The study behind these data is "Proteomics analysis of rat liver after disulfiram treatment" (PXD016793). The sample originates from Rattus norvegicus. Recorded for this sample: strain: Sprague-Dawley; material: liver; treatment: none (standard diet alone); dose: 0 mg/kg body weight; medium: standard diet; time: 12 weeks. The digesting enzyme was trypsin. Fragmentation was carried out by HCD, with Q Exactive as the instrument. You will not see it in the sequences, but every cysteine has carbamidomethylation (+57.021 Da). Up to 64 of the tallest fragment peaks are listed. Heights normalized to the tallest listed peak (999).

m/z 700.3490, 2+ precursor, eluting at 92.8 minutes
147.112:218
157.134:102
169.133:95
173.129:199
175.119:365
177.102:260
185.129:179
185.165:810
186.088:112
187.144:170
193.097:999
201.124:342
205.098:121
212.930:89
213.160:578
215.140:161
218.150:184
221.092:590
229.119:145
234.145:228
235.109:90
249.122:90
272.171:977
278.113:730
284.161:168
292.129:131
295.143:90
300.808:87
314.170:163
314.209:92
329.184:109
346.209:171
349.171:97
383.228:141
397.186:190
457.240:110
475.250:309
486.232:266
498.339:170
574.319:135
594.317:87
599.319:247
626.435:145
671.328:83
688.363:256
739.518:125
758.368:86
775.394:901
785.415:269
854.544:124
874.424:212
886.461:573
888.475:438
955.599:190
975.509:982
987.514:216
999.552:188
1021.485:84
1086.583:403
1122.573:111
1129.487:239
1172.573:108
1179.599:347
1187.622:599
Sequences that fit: {"GYGFSLSNVEQAK": "very strong, 99%"}
Elemental formula: C62H94N16O21
Calculated mass: 1398.6779 Da
Precursor mass error: +3.9 ppm
Explained intensity: 45%
Bonds covered: 11 of 12
Protein match: Cytochrome P450 2A2 (Cyp2a2, P15149)
Residues: 112-124
Protein's organism: Rattus norvegicus
Residues whose order the peaks leave open: G1-Y2
Ion assignments:
147.112:218 = y1
157.134:102 = ?
169.133:95 = ?
173.129:199 = ?
175.119:365 = ?
177.102:260 = GF-CO internal
185.129:179 = ?
185.165:810 = ?
186.088:112 = ?
187.144:170 = ?
193.097:999 = a2
201.124:342 = y2-NH3
205.098:121 = GF internal
212.930:89 = ?
213.160:578 = ?
215.140:161 = ?
218.150:184 = y2
221.092:590 = b2
229.119:145 = VE internal
234.145:228 = ?
235.109:90 = FS internal
249.122:90 = ?
272.171:977 = ?
278.113:730 = b3
284.161:168 = ?
292.129:131 = GFS internal
295.143:90 = ?
300.808:87 = ?
314.170:163 = ?
314.209:92 = ?
329.184:109 = y3-NH3
346.209:171 = y3
349.171:97 = ?
383.228:141 = ?
397.186:190 = ?
457.240:110 = y4-H2O
475.250:309 = y4
486.232:266 = ?
498.339:170 = ?
574.319:135 = y5
594.317:87 = ?
599.319:247 = ?
626.435:145 = ?
671.328:83 = y6-NH3
688.363:256 = y6
739.518:125 = ?
758.368:86 = y7-NH3
775.394:901 = y7
785.415:269 = ?
854.544:124 = ?
874.424:212 = ?
886.461:573 = ?
888.475:438 = y8
955.599:190 = ?
975.509:982 = y9
987.514:216 = ?
999.552:188 = ?
1021.485:84 = ?
1086.583:403 = ?
1122.573:111 = y10
1129.487:239 = ?
1172.573:108 = ?
1179.599:347 = y11
1187.622:599 = ?
Further peaks fit a co-eluting peptide: VLTSLTSVLHDSK (2+, m/z 700.39): 213.16 b2; 234.15 y2; 314.21 b3; 349.17 y3; 486.23 y4; 785.42 y7; 886.46 y8; 999.55 y9; 1086.58 y10; 1187.62 y11